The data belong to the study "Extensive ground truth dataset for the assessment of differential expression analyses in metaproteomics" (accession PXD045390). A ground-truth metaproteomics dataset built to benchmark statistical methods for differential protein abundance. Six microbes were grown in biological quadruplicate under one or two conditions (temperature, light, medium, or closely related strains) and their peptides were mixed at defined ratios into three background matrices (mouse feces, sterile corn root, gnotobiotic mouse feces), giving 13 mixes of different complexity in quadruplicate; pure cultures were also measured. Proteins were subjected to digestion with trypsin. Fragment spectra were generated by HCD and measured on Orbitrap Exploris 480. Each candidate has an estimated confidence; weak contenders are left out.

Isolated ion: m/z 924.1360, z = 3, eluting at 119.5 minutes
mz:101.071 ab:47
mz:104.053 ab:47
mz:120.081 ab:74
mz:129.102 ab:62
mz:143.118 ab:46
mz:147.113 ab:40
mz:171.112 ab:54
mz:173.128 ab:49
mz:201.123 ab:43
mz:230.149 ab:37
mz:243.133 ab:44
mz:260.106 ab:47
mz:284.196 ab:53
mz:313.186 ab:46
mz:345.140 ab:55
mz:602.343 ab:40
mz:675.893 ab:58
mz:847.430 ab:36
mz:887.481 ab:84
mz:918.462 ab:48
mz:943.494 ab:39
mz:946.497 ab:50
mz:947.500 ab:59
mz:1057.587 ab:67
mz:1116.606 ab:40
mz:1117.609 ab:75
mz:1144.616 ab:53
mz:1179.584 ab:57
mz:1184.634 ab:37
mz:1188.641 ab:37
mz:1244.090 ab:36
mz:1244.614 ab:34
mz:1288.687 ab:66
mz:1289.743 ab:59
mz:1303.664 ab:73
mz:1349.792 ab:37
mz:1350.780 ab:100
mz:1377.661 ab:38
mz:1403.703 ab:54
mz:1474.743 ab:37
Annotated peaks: 918.462 (y_8); 1179.584 (y_22²⁺); 1244.090 (y_23²⁺); 171.112 (b_2); 284.196 (b_3); 143.118 (a_2); 101.071 (Imm-Q)
ID: GLLESGDLEEALNAAQQIGDDSLQKR (60%)
Neutral mass: 2769.386 Da
Probable co-eluting peptide: TKPSMVLADIQLADGSSGIDAVNDILK [z=3] - 147.113 (y_1); 230.149 (b_2); 887.481 (y_8); 943.494 (b_9); 1057.587 (y_10); 1144.616 (y_11); 1184.634 (b_11); 1403.703 (y_14); 1474.743 (y_15)